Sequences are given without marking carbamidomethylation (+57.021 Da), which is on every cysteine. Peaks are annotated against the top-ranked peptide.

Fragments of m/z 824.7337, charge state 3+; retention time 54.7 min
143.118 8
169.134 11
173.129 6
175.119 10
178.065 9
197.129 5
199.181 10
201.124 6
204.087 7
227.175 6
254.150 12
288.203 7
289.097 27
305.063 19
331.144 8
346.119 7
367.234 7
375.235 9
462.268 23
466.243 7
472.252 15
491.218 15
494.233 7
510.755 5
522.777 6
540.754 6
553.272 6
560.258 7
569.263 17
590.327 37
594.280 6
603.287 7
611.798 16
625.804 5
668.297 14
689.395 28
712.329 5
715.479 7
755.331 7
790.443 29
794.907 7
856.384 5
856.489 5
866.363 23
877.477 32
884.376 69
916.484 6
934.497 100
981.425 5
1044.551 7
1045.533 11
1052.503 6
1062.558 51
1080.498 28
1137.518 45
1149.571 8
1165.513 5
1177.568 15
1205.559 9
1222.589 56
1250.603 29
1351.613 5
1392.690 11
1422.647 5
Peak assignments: 175.119 y1 +R | 288.203 y2 +L | 375.235 y3 +S | 462.268 y4 +S | 590.327 y5 +Q | 689.395 y6 +V | 790.443 y7 +T | 877.477 y8 +S | 934.497 y9 +G | 1062.558 y10 +Q | 1222.589 y11 +C | 611.798 y11++ | 1392.690 y13 +GI | 794.907 y15++ +PV | 201.124 b2 +SL | 466.243 b4 +QH | 553.272 b5 +S | 668.297 b6 +D | 755.331 b7 +S | 884.376 b8 +E | 981.425 b9 +P | 491.218 b9++ | 1080.498 b10 +V | 540.754 b10++ | 1137.518 b11 +G | 569.263 b11++ | 1250.603 b12 +I | 625.804 b12++ | 916.484 y9-H2O | 1044.551 y10-H2O | 1045.533 y10-NH3 | 522.777 y10-H2O++ | 1205.559 y11-NH3 | 603.287 y11-NH3++ | 866.363 b8-H2O | 560.258 b11-H2O++ | 173.129 a2 | 856.384 a8 | 1052.503 a10 | 169.134 internal PV-CO | 197.129 internal PV | 254.150 internal PVG | 289.097 internal CQ | 331.144 internal GIC | 346.119 internal CQG | 367.234 internal PVGI
Likeliest peptide: SLQHSDSEPVGICQGSTVQSSLR (0.99)
Mods: only the fixed ones
Formula: C100H166N32O39S
Calculated mass: 2471.1711 Da
Error: +3.3 ppm
Explained intensity: 85%
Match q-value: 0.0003
Protein's organism: Mus musculus
Specificity: one end was not made by the enzyme

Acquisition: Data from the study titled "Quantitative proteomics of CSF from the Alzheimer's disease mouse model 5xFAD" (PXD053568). Organism: Mus musculus. The study tests how amyloid pathology in the 5xFAD Alzheimer's disease mouse model changes the cerebrospinal fluid proteome, using an improved CSF collection method. CSF from 7-month-old 5xFAD mice and wild-type littermates (n = 5 each) was analysed by label-free LC-MS/MS with both data-dependent and data-independent acquisition. Enzyme used for proteolysis: trypsin. Fragmentation was carried out by HCD, with Q Exactive HF as the instrument.